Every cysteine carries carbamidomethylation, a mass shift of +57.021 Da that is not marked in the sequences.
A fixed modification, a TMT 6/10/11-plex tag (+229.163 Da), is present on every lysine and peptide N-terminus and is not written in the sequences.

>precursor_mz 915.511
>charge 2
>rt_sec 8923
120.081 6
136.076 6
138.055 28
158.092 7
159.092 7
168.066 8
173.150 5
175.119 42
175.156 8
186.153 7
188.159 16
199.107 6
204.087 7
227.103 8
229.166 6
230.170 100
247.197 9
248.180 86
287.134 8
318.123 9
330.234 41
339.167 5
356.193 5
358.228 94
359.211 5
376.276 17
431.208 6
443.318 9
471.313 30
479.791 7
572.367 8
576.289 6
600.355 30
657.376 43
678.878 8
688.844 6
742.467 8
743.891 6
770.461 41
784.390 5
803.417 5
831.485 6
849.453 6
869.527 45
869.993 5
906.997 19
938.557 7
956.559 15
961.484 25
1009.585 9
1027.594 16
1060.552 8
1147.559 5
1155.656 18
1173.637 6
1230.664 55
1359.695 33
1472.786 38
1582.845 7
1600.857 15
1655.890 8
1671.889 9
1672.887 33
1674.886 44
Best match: QLEGLVSAQVQLCR (prob. 99%)
Mods: only the fixed ones | Chemical formula: C75[13C]4H137N22[15N]O24S | Theoretical neutral mass: 1829.0032 Da | Bonds covered: 11 of 13 | Protein match: Protein Wnt-11 (WNT11, O96014) | Protein positions: 47-60 | Taxon: Homo sapiens | Precursor neutral mass: 1829.007 Da
Ion assignments: y1 at 175.119; y4 at 576.289; y6 at 803.417; y8 at 961.484; y9 at 1060.552; y10 at 1173.637; y11 at 1230.664; y12 at 1359.695; y13 at 1472.786; b1 at 358.228; b2 at 471.313; b3 at 600.355; b4 at 657.376; b5 at 770.461; b6 at 869.527; b7 at 956.559; b8 at 1027.594; b9 at 1155.656; b13 at 1655.890; y1-NH3 at 158.092; y2-NH3 at 318.123; y3-NH3 at 431.208; b7-H2O at 938.557; b8-H2O at 1009.585; a1 at 330.234; a2 at 443.318; a3 at 572.367; a5 at 742.467; prec-NH3²⁺ at 906.997; internal SAQ at 287.134; internal QVQ at 356.193; cleaved tag at 230.170

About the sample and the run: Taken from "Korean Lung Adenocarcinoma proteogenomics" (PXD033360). Source species: Homo sapiens. Sample conditions: material: lung tissue; clinical group: never-smoker lung adenocarcinoma without EGFR or ALK alteration; extract: tryptic peptides, high-pH reversed-phase fraction, global proteome; fraction: 3. Digestion enzyme: trypsin. Instrument = Q Exactive; fragmentation = HCD.